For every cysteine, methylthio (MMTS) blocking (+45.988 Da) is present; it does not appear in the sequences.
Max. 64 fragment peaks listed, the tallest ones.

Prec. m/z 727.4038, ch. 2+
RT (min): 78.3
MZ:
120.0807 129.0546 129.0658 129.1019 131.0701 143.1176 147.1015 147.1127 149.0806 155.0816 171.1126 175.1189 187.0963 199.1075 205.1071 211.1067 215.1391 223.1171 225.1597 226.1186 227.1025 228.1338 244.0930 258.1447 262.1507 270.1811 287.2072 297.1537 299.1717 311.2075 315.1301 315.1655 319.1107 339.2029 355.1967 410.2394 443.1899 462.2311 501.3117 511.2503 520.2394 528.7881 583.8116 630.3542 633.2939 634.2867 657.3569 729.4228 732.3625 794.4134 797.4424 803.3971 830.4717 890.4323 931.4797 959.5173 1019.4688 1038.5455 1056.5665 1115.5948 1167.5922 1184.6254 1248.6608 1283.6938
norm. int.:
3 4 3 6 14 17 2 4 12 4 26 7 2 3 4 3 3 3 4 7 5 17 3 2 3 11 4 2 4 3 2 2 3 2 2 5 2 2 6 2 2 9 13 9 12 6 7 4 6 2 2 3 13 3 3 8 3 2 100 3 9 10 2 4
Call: AVVQPETVENVLR
Certainty: 99%
Competing matches: none close
Mods: none
Cleavages seen: 9 of 12
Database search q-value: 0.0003
Neutral mass: 1452.793 Da
Peak assignments: 175.1189 = y1 | 501.3117 = y4 | 630.3542 = y5 | 729.4228 = y6 | 830.4717 = y7 | 959.5173 = y8 | 1056.5665 = y9 | 528.7881 = y9^2 | 1184.6254 = y10 | 1283.6938 = y11 | 171.1126 = b2 | 270.1811 = b3 | 1167.5922 = y10-NH3 | 583.8116 = y10-H2O^2 | 143.1176 = a2 | 199.1075 = internal-PE-CO | 226.1186 = internal-QP | 227.1025 = internal-PE | 228.1338 = internal-VQ | 244.0930 = internal-EN

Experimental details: This sample is of Marchantia polymorpha origin. Cleavage enzyme: trypsin. The instrument was Orbitrap Exploris 480, and the fragmentation method was HCD.